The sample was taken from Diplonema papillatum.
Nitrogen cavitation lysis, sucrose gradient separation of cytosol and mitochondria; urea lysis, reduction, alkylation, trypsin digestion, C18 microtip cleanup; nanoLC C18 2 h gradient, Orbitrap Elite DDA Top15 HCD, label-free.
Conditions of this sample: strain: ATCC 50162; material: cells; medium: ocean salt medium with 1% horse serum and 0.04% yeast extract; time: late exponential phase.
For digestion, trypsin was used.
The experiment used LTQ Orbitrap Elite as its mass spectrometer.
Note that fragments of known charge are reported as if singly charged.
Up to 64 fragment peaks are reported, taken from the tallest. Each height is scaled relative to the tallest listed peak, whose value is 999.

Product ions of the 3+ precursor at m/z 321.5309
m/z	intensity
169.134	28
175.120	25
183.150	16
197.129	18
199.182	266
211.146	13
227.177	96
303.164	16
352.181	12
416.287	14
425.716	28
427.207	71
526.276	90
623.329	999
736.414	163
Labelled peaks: y1 at 175.120, y3 at 427.207, y4 at 526.276, y5 at 623.329, y6 at 736.414, b2 at 227.177, y5-H2O^2 at 303.164, a2 at 199.182, internal-PV-CO at 169.134, internal-LP-CO at 183.150, internal-PV at 197.129, internal-LP at 211.146
Best hit: LLLPVDHR (99%)
Modifications: none; Monoisotopic mass: 961.5709 Da; Precursor mass error: -0.0 ppm; Share of listed intensity explained: 97%; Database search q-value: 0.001; Source protein: Phosphoglycerate kinase (A0A0B6VM25)